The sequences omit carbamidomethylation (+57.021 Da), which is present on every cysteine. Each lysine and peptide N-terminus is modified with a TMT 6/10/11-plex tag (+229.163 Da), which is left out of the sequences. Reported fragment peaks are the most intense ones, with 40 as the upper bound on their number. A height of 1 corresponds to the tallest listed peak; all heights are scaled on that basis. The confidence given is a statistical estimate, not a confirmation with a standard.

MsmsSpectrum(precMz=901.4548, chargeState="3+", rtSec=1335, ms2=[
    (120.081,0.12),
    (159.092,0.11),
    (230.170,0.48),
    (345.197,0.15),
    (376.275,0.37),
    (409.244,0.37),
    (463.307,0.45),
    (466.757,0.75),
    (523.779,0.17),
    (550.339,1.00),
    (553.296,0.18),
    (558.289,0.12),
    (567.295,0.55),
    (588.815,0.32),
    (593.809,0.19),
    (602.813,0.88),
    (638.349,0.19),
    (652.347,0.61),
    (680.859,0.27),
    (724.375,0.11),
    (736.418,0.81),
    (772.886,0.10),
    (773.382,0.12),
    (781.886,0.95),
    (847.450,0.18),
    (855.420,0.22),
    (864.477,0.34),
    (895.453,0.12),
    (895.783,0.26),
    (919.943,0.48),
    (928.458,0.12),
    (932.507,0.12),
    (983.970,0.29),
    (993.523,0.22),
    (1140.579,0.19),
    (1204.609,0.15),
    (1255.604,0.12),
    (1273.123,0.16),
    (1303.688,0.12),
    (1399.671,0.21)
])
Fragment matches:
376.28	y1 +K
463.31	y2 +S
550.34	y3 +S
736.42	y4 +W
864.48	y5 +Q
993.52	y6 +E
1140.58	y7 +F
1255.60	y8 +D
1399.67	y10 +GS
345.20	b1 +D
409.24	b3(2+) +KD
932.51	b4 +D
466.76	b4(2+)
523.78	b5(2+) +N
567.30	b6(2+) +S
1204.61	b7 +A
602.81	b7(2+)
1303.69	b8 +V
652.35	b8(2+)
680.86	b9(2+) +G
724.38	b10(2+) +S
781.89	b11(2+) +D
855.42	b12(2+) +F
919.94	b13(2+) +E
983.97	b14(2+) +Q
847.45	y5-NH3
558.29	b6-H2O(2+)
593.81	b7-H2O(2+)
772.89	b11-H2O(2+)
895.45	prec-H2O(3+)
895.78	prec-NH3(3+)
120.08	F immonium
159.09	W immonium
230.17	tag ion
773.38	b11-H2O(2+) 13C
Peptide candidates:
* DKDDNSAVGSDFEQWSSK | secure, 99%
Precursor mass error: -0.5 ppm | Cleavages seen: 16 of 17 | Protein: VPS35 endosomal protein-sorting factor-like (C16orf62, A0A8V0YX79) | Residues: 119-136 | Protein's organism: Gallus gallus | Precursor neutral mass: 2701.343 Da | Order not fixed by the main ion series: K2-D3

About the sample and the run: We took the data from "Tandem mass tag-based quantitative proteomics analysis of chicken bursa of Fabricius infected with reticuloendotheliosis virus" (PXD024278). The material is from Gallus gallus. Sample conditions: strain: specific-pathogen-free chicken; material: bursa of Fabricius; fraction: 5. Enzyme: trypsin. Measured on Q Exactive Plus (HCD).